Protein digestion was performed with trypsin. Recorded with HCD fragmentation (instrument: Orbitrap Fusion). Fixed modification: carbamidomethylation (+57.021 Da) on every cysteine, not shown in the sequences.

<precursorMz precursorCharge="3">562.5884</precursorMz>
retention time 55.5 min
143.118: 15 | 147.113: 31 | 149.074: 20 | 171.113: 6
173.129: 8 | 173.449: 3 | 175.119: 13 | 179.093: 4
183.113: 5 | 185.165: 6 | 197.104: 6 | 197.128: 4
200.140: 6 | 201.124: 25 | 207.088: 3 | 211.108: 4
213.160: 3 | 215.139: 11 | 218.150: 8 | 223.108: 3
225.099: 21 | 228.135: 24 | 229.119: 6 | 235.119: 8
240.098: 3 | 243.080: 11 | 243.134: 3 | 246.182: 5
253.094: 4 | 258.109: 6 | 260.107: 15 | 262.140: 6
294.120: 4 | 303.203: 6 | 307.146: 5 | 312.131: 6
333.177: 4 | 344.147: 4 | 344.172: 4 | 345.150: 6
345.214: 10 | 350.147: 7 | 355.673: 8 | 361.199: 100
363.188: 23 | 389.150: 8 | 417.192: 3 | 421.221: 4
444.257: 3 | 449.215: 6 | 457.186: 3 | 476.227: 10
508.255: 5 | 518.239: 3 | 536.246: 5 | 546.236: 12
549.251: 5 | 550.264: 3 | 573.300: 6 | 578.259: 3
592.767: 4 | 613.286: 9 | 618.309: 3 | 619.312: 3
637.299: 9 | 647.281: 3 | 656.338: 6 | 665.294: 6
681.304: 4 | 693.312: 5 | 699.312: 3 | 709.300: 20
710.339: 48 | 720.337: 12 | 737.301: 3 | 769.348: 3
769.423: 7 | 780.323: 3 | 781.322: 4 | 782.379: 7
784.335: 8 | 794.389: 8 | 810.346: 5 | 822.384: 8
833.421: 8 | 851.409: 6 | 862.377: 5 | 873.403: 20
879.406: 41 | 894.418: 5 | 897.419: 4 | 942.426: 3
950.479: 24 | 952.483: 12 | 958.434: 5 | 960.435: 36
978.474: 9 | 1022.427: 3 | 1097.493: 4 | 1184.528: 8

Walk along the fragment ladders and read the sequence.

Neutral precursor mass: 1684.743 Da, from m/z 562.5884 at charge 3+.

The y ions, taken from the C-terminus, build up from water plus a proton (19.018):
y1 175.119: +156.101 = R
y2 361.199: +186.080 = W
y3 476.227: +115.028 = D
y4 613.286: +137.059 = H
y5 710.339: +97.053 = P
y6 873.403: +163.064 = Y
y7 960.435: +87.032 = S
y8 1097.493: +137.058 = H
y9 1184.528: +87.035 = S
Between the last y ion and the whole peptide (MH+): 501.22 = an unassigned stretch

b ions: N-terminus first, starting mass one proton (1.007):
b2 260.107: +259.100 = a gap (could be C(+57.02) + V, or M + Q, in either order)
b3 389.150: +129.043 = E

Between the cleavages of b 389.150 and y 1184.528, by the precursor mass: 113.08 = L/I

What the steps support is <259.100>ELSHSYPHDWR; they leave the rest open. Any L could be I.

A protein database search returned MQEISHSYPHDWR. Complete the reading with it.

MQ accounts for the 259.100 gap (calc. 259.099).
Calculated mass 1684.742 Da; observed 1684.743 Da.

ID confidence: 99%
Peak assignments: 361.199 -> y2; 710.339 -> y5; 960.435 -> y7; 709.300 -> b6-NH3; 873.403 -> y6; 260.107 -> b2; 175.119 -> y1; 243.080 -> b2-NH3; 476.227 -> y3; 613.286 -> y4; 389.150 -> b3; 355.673 -> y5++; 1184.528 -> y9; 350.147 -> int(PHD); 312.131 -> int(SHS); 307.146 -> y4++; 549.251 -> y8++; 693.312 -> y5-NH3; 294.120 -> int(SHS-H2O); 1097.493 -> y8; 592.767 -> y9++; 344.172 -> y2-NH3; 942.426 -> y7-H2O; 769.348 -> y12-NH3++
Another precursor seems to contribute: RMEEYLGVK [z=2] - 147.113 -> y1; 246.182 -> y2; 303.203 -> y3; 417.192 -> b3; 546.236 -> b4; 822.384 -> b6; 879.406 -> b7; 978.474 -> b8